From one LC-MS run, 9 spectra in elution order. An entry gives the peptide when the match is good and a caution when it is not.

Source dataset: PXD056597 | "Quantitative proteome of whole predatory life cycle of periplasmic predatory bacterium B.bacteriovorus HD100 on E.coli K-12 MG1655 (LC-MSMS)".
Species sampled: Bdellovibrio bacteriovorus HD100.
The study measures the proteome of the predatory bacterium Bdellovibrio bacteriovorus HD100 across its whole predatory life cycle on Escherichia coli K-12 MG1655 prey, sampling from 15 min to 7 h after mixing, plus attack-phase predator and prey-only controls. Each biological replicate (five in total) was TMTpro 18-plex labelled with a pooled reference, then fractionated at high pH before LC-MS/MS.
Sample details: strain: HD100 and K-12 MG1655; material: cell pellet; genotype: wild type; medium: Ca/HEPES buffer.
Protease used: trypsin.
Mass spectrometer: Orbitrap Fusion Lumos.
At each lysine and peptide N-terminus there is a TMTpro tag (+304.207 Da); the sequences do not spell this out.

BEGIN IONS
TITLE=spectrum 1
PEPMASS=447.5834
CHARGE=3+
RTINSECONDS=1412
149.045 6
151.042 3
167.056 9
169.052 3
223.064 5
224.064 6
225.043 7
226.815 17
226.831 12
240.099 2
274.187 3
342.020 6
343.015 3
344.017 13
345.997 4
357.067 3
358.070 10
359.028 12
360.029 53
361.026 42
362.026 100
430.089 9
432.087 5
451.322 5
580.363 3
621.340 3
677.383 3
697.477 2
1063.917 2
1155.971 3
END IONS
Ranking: no peptide assigned

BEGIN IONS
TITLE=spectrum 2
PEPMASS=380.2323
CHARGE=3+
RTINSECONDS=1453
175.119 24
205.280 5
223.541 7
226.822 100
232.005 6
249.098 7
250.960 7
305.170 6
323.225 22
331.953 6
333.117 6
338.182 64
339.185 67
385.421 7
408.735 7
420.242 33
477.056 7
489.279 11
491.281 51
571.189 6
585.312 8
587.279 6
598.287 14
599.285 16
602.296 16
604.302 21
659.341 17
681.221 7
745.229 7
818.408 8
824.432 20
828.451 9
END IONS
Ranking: no confident match

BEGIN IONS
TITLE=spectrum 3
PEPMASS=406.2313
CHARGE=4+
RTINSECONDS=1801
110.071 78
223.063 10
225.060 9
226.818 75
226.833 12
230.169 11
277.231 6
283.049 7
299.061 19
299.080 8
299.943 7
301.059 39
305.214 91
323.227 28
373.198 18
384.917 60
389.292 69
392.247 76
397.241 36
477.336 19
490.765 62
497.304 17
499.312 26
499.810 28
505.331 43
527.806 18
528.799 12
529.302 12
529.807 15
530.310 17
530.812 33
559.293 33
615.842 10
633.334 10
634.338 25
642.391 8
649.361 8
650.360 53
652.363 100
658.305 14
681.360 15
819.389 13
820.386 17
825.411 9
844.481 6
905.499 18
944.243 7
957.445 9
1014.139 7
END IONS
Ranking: unidentified

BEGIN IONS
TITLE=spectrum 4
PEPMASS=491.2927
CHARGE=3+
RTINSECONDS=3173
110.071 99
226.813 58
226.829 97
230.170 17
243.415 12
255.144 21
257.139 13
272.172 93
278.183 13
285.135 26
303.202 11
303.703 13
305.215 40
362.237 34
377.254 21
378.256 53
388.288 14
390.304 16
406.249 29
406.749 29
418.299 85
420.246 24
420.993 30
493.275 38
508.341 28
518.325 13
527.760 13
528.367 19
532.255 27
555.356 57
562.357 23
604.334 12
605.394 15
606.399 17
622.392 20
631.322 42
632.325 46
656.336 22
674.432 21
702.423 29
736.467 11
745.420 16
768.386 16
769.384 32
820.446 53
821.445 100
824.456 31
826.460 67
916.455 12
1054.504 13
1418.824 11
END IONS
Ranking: none found

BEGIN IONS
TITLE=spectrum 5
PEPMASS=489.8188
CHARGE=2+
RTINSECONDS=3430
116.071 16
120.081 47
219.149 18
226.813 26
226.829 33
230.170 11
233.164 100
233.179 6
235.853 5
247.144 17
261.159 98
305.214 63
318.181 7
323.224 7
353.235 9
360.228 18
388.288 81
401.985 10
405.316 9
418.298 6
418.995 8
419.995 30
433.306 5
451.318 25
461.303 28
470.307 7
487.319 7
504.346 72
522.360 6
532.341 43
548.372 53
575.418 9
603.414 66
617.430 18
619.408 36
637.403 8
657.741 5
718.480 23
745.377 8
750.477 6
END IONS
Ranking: no confident match

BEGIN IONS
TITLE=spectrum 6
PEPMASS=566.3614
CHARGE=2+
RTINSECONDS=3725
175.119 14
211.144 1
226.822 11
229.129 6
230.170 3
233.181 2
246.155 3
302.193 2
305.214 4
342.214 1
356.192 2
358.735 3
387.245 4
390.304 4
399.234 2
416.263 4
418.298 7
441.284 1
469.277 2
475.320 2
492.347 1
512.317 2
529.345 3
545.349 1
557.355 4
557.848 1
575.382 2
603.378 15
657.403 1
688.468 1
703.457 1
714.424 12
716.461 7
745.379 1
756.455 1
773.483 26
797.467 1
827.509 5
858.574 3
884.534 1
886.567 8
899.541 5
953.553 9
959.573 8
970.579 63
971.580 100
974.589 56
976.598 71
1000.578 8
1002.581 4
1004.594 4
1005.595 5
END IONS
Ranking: {"LGQLGIAR": "99%"}
Modifications: only the fixed ones; Calculated mass: 1130.7096 Da; Mass error: -1.2 ppm; Intensity explained: 27%; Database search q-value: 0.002; Order taken from the database: none
Explained peaks:
175.12 y_1
229.13 y_2-NH3
246.16 y_2
305.21 intact tag
342.21 y_3-NH3
356.19 int GQLG
390.30 a_1
399.23 y_4-NH3
416.26 y_4
418.30 b_1
475.32 b_2
512.32 y_5-NH3
529.35 y_5
557.36 precursor-H2O++
557.85 precursor-NH3++
575.38 a_3
603.38 b_3
657.40 y_6
688.47 a_4
714.42 y_7
716.46 b_4
756.46 b_5-NH3
773.48 b_5
858.57 a_6
886.57 b_6

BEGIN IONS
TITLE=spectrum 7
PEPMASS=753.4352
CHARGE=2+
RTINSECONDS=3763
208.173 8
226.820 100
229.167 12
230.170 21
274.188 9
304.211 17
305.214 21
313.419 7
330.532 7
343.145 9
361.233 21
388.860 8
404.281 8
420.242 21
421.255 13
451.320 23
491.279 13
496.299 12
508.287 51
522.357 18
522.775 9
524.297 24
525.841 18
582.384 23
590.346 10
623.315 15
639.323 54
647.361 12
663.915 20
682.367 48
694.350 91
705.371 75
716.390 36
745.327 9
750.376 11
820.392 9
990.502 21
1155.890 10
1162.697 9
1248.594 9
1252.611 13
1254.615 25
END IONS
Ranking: not identified

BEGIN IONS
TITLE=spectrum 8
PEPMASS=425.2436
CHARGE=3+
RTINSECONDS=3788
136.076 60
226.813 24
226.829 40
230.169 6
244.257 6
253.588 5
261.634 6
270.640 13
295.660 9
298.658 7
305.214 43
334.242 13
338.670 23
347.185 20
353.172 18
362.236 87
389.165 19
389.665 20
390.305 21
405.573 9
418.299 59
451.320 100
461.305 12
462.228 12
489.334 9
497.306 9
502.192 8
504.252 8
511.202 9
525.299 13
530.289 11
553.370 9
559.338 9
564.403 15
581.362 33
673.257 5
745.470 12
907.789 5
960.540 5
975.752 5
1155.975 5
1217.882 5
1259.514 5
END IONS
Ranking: no reliable match

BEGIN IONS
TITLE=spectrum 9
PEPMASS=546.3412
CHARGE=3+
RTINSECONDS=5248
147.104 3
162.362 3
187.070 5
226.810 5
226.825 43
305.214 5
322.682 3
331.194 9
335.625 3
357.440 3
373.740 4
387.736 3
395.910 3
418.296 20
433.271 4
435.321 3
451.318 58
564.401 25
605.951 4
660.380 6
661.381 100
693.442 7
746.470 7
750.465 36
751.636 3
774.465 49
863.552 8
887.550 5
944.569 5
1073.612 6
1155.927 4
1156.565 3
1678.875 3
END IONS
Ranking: {"LQDIIGELK": "98%"}
Modifications: only the fixed ones; Calculated mass: 1636.0057 Da; Mass error: -2.4 ppm; Intensity explained: 75%; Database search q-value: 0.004; Order taken from the database: Q2-D3
Explained peaks:
187.07 int GE
305.21 intact tag
418.30 b_1
451.32 y_1
564.40 y_2
661.38 b_3
693.44 y_3
746.47 a_4
750.47 y_4
774.47 b_4
863.55 y_5
887.55 b_5
944.57 b_6
1073.61 b_7